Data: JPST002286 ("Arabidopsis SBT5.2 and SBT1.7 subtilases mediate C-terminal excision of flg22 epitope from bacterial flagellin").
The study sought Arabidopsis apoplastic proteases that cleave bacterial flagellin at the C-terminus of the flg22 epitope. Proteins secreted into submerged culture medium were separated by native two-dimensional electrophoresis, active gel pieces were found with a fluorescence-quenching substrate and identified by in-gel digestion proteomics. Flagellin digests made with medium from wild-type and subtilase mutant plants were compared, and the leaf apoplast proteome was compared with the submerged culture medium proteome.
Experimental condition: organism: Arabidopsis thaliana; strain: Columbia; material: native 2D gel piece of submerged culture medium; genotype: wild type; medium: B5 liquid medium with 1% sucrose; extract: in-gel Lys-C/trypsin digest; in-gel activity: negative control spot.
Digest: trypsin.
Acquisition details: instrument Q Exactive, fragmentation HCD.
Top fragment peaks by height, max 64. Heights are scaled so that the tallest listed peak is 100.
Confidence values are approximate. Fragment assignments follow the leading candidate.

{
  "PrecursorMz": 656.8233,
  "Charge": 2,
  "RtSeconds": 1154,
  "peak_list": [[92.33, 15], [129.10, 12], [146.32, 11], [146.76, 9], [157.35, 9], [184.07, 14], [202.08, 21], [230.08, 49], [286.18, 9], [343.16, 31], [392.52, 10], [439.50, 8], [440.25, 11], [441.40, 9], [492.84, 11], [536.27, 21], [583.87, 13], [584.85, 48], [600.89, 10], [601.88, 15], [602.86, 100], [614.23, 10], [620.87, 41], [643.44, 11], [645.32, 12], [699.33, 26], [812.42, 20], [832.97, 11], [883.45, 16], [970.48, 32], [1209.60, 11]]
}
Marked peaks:
- y(6), 536.27
- y(7) +Y, 699.33
- y(8) +L, 812.42
- y(9) +A, 883.45
- y(10) +S, 970.48
- b(2) +ND, 230.08
- b(3) +I, 343.16
- y(1)-H2O, 129.10
- a(2), 202.08
Match: NDISALYSSGASK
Probability correct: 0.99
Formula: C55H89N15O22; Monoisotopic mass: 1311.6307 Da; Precursor mass error: +1.1 ppm; Share of listed intensity explained: 37%; Backbone bonds with an ion: 6 of 12; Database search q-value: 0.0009